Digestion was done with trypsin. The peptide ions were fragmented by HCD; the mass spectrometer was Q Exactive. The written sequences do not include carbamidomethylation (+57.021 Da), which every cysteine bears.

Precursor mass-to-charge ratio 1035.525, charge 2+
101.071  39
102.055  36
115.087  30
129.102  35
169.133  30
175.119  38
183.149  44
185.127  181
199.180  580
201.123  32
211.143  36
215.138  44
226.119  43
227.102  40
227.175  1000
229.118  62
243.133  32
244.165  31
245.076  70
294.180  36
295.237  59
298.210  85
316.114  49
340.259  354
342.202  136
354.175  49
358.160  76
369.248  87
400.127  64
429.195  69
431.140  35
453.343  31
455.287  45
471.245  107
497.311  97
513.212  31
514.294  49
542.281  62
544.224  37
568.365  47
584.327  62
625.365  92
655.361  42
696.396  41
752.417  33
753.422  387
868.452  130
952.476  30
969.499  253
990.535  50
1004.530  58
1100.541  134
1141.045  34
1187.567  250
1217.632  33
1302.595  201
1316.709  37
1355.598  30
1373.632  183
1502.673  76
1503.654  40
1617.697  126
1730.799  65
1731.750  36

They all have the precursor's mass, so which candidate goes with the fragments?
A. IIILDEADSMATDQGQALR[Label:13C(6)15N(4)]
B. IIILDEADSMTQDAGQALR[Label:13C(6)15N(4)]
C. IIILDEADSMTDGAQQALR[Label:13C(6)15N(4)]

The answer is C.

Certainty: almost certain
Marked peaks:
m/z 101.071: Q immonium
m/z 102.055: E immonium
m/z 185.127: y1
m/z 199.180: a2
m/z 201.123: internal-LD-28
m/z 227.175: b2
m/z 229.118: internal-LD
m/z 245.076: internal-DE
m/z 298.210: y2
m/z 316.114: internal-DEA
m/z 340.259: b3
m/z 342.202: internal-ILD
m/z 358.160: internal-LDE
m/z 369.248: y3
m/z 429.195: internal-LDEA
m/z 431.140: internal-DEAD
m/z 453.343: b4
m/z 455.287: internal-IILD
m/z 471.245: internal-ILDE
m/z 497.311: y4
m/z 568.365: b5
m/z 625.365: y5
m/z 696.396: y6
m/z 753.422: y7
m/z 868.452: y8
m/z 952.476: y9-17
m/z 969.499: y9
m/z 1100.541: y10
m/z 1187.567: y11
m/z 1302.595: y12
m/z 1373.632: y13
m/z 1502.673: y14
m/z 1617.697: y15
m/z 1730.799: y16